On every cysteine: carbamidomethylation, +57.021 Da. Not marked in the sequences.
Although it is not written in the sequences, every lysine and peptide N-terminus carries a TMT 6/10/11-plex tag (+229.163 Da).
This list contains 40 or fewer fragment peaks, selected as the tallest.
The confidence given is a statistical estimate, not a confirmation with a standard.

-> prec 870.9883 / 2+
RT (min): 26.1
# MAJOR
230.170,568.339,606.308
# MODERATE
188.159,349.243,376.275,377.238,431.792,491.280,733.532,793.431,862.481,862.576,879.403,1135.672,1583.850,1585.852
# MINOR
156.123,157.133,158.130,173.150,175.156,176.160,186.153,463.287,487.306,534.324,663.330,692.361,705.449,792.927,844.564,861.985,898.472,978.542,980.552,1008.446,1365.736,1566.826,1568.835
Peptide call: FNDGTDEKK [confident, 99%]
Formula: C68[13C]12H128N15[15N]3O24; Theoretical neutral mass: 1739.9662 Da; Precursor error: -2.4 ppm; Source protein: ATP synthase F(1) complex subunit alpha, mitochondrial (Atp5f1a, Q03265); Protein's organism: Mus musculus; Neutral mass: 1739.962 Da; Residues the ladder does not order: T5-D6
Fragment ions:
whole tag	230.170
b3	606.308
y6^2	568.339
b6	879.403
y6	1135.672
y3	862.576
y1	376.275
b1	377.238
y2	733.532
p-NH3^2	862.481
b2	491.280
a1	349.243
y3-H2O	844.564
p-H2O^2	861.985
b4	663.330
b7	1008.446
a2	463.287
internal EK	487.306

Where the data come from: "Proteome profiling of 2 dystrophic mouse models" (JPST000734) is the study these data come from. Species of origin: Mus musculus. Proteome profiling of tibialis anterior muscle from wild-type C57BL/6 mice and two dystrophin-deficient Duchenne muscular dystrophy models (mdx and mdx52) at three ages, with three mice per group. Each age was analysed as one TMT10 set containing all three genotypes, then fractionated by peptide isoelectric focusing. The sample: strain: C57BL/6 background; material: tibialis anterior muscle; health: mixed: healthy and Duchenne muscular dystrophy models; multiplexed genotypes: wild type, mdx, mdx52 (3 mice each); fraction: IEF fraction 52. Peptides were generated by digestion with trypsin. Recorded with HCD fragmentation (instrument: Q Exactive).